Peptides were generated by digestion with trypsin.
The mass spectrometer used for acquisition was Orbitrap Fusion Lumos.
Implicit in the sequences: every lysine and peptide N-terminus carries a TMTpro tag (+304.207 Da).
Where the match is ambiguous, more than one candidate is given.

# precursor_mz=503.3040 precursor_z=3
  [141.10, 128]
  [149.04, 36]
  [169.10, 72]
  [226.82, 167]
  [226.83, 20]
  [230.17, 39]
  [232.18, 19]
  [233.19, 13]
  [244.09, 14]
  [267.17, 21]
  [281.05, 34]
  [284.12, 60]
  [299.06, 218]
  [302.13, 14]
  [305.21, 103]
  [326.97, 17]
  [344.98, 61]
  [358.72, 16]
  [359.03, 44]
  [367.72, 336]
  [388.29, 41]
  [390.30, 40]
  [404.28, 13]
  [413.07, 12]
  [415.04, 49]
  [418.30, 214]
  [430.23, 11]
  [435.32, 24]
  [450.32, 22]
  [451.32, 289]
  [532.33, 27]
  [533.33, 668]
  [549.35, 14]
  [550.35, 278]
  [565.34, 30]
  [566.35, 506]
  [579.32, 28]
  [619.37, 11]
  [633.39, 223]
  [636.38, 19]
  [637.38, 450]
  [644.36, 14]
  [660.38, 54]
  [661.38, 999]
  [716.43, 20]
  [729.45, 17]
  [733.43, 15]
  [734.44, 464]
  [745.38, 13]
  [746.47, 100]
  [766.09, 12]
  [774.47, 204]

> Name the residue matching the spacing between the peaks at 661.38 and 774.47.
The gap amounts to 113.09; the matching residue is leucine or isoleucine (L/I) at residue mass 113.08.

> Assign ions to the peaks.
451.32 y1 +K | 566.35 y2 +D | 637.38 y3 +A | 734.44 y4 +P | 367.72 y4 2+ | 418.30 b1 +L | 533.33 b2 +D | 661.38 b3 +Q | 774.47 b4 +L | 619.37 y3-H2O | 716.43 y4-H2O | 358.72 y4-H2O 2+ | 644.36 b3-NH3 | 390.30 a1 | 633.39 a3 | 746.47 a4 | 141.10 PA-CO internal | 169.10 PA internal | 244.09 DQ internal | 284.12 PAD internal | 305.21 whole tag

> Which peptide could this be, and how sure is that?
LDQLPADK [99%]

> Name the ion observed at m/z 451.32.
m/z: 451.32 | Ion: y1 | Description: the last residue (K), charge 1+